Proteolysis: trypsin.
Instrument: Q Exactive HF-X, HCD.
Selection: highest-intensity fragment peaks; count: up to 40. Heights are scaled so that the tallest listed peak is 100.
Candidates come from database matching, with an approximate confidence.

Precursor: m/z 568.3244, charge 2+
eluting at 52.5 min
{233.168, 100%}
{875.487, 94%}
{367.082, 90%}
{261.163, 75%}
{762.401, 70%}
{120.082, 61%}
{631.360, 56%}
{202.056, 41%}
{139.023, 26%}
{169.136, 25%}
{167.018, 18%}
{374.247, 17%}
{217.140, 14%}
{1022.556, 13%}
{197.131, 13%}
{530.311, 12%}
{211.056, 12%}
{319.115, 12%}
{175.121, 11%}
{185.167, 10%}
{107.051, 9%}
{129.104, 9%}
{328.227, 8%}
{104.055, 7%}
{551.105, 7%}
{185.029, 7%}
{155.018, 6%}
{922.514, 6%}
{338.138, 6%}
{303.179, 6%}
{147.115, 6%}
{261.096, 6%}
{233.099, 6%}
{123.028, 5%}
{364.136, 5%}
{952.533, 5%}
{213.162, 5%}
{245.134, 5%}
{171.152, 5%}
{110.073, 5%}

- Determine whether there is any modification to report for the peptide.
  No, none to report.

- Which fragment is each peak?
  175.12 → y1 +R
303.18 → y2 +Q
530.31 → y4 +NI
631.36 → y5 +T
762.40 → y6 +M
875.49 → y7 +L
1022.56 → y8 +F
261.16 → b2 +LF
374.25 → b3 +L
233.17 → a2
217.14 → int LM-CO
233.10 → int MT
245.13 → int LM
104.06 → imm(M)
120.08 → imm(F)

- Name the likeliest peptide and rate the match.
  LFLMTNIQR (confident)

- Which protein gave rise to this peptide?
  GTPase Obg (obgE, A0AB35G1U7, Leuconostoc gelidum), residues 387 to 395 (not unique: other genes encoding it, 2).

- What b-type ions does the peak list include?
  b2 and b3.

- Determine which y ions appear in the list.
  y1, y2, y4, y5, y6, y7 and y8.